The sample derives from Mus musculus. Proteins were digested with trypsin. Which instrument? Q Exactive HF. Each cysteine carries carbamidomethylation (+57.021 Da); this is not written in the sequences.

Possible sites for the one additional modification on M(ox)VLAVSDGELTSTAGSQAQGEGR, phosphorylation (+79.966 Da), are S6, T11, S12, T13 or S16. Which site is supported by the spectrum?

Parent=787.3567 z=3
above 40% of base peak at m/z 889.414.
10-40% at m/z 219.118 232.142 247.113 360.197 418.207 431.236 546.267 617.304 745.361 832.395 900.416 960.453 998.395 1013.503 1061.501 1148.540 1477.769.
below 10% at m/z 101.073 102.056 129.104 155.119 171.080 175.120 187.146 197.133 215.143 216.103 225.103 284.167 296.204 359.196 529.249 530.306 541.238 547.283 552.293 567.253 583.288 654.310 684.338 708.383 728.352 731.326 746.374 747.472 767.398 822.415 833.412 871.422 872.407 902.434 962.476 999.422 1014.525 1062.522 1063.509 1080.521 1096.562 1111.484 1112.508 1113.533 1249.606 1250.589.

Compatible with b_9+ at 998.395 and b_10+ at 1111.484: S6. Not compatible: T11. Placement on S6 fits b_9+ at 998.395, b_10+ at 1111.484 and y_12+ at 1148.540; placement on S12 does not. The ion evidence from b_9+ at 998.395, y_11+ at 1061.501 and y_12+ at 1148.540 matches a modified S6 and not a modification on T13. The location is S6: M(ox)VLAVS(ph)DGELTSTAGSQAQGEGR.

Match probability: 99%
Peak assignments:
101.073: immonium Q
102.056: immonium E
175.120: y_1+
219.118: a_2+
232.142: y_2+
247.113: b_2+
360.197: b_3+
418.207: y_4+
431.236: b_4+
529.249: y_5-NH3+
530.306: b_5+
546.267: y_5+
617.304: y_6+
745.361: y_7+
832.395: y_8+
889.414: y_9+
900.416: b_9-H3PO4+
960.453: y_10+
998.395: b_9+
1013.503: b_10-H3PO4+
1061.501: y_11+
1111.484: b_10+
1148.540: y_12+